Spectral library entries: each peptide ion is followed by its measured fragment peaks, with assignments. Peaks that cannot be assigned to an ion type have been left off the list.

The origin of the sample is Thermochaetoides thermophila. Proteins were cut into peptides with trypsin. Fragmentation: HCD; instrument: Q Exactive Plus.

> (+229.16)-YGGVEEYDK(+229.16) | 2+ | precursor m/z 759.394
230.1696	999	cleaved tag
365.2376	149	a1
376.2746	711	y1
393.2329	215	b1
450.2529	80	b2
491.3011	125	y2
507.2747	124	b3
578.3489	118	a4
606.3439	139	b4
654.3649	203	y3
707.3940	54	a5
735.3853	176	b5
750.3867	99	parent-H2O++
783.4072	169	y4
836.4338	50	a6
864.4293	225	b6
912.4503	180	y5
999.4969	33	a7
1011.5142	47	y6
1027.4922	86	b7
1068.5374	108	y7
1125.5597	371	y8
1142.5178	516	b8
ID confidence: confident

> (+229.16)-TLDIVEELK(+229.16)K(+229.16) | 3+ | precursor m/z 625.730
230.1697	999	cleaved tag
303.2213	114	a1
331.2170	289	b1
376.2746	681	y1
423.8114	414	y3++
444.3007	163	b2
488.3329	331	y4++
552.8537	181	y5++
559.3280	936	b3
602.3898	242	y6++
619.7267	338	parent-H2O+++
658.9302	896	y7++
672.4130	335	b4
716.4443	288	y8++
733.5324	184	y2
750.4565	249	b9++
771.4813	251	b5
772.9866	447	y9++
846.6173	118	y3
872.5254	68	a6
900.5215	278	b6
975.6563	64	y4
1029.5645	263	b7
1104.7028	186	y5
1142.6550	77	b8
1203.7753	108	y6
ID confidence: confident

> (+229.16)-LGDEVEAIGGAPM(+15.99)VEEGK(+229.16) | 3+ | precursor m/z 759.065
230.1697	999	cleaved tag
376.2744	926	y1
433.2958	337	y2
517.7722	501	y7++
562.3441	441	y3
657.8409	326	y11-H2O++
691.3820	467	y4
743.4071	240	b5
753.3906	451	parent-NH3+++
790.4507	429	y5
872.4533	453	b6
943.4916	903	b7
970.5402	461	y7-CH4SO
1034.5374	334	y7
1170.6149	303	b10
1241.6575	433	b11
ID confidence: confident